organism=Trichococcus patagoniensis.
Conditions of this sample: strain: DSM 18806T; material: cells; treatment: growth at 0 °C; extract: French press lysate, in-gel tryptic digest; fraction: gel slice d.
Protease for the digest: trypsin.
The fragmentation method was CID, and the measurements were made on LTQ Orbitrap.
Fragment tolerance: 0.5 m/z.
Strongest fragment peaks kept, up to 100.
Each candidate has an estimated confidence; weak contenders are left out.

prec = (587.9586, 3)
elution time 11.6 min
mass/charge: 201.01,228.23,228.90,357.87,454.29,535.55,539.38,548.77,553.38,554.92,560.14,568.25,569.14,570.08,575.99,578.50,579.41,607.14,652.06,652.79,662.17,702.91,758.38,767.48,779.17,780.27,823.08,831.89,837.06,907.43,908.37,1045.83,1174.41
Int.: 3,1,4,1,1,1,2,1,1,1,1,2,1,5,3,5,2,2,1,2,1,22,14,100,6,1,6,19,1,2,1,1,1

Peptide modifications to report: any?
No.

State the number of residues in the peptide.
Residues: 18.

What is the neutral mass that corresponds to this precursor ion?
1760.854 Da. Working: subtract the proton mass 1.00728 from the m/z, then multiply by 3.

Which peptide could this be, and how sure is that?
VEETEPGIKGDTASGGSK - almost certain

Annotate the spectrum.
{"a2": 201.01, "b2": 228.90, "b5-H2O": 570.08, "y7": 607.14, "y14^2": 652.79, "y15^2": 702.91, "y16-H2O^2": 758.38, "y16^2": 767.48, "y9": 779.17, "y9 iso1": 780.27, "y17^2": 831.89, "y13": 1174.41}

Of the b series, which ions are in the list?
b2.